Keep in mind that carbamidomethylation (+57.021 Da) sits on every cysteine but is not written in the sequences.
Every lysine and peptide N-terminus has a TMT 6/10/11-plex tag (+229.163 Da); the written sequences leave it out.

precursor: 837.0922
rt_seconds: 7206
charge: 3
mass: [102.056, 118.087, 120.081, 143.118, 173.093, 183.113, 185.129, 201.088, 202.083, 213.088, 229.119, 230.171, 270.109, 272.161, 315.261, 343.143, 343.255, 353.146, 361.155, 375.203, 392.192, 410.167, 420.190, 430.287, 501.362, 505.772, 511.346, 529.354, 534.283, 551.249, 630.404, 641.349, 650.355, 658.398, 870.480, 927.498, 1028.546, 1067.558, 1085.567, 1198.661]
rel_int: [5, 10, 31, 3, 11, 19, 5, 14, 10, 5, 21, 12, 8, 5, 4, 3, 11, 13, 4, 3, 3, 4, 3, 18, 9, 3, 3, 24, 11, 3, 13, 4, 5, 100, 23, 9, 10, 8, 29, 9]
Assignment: LSVEPDGTGLTCSLASNFLAEV, fairly confident
Mods: only the fixed ones | Chemical formula: C106[13C]4H178N25[15N]O38S | Precursor mass error: -2.9 ppm | Explained intensity: 86% | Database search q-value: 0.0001 | Protein match: Peroxiredoxin-5 (prdx5, Q502C8) | Location: 141-162 | Species: Danio rerio
Peak identities: imm(E) at 102.056 | y1 at 118.087 | imm(F) at 120.081 | int(AE-CO) at 173.093 | int(LA) at 185.129 | int(AE) at 201.088 | int(SN) at 202.083 | int(PD) at 213.088 | y2-H2O at 229.119 | whole tag at 230.171 | int(PDG) at 270.109 | int(TGL) at 272.161 | a1 at 315.261 | int(CSL-H2O) at 343.143 | b1 at 343.255 | int(CSL) at 361.155 | int(NFL) at 375.203 | int(ASNF) at 420.190 | b2 at 430.287 | a3 at 501.362 | b3-H2O at 511.346 | b3 at 529.354 | a4 at 630.404 | b4 at 658.398 | b6 at 870.480 | b7 at 927.498 | b8 at 1028.546 | b9-H2O at 1067.558 | b9 at 1085.567 | b10 at 1198.661

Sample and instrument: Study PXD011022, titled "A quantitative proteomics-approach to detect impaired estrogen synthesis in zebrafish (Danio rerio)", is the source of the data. Material from Danio rerio was analysed. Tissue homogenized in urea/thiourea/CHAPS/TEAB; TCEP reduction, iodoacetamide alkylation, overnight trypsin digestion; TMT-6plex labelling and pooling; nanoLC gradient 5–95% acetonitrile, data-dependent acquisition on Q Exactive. Sample details: material: liver; time: 21 days exposure. The protein sample was treated with trypsin for digestion. The instrument was Q Exactive.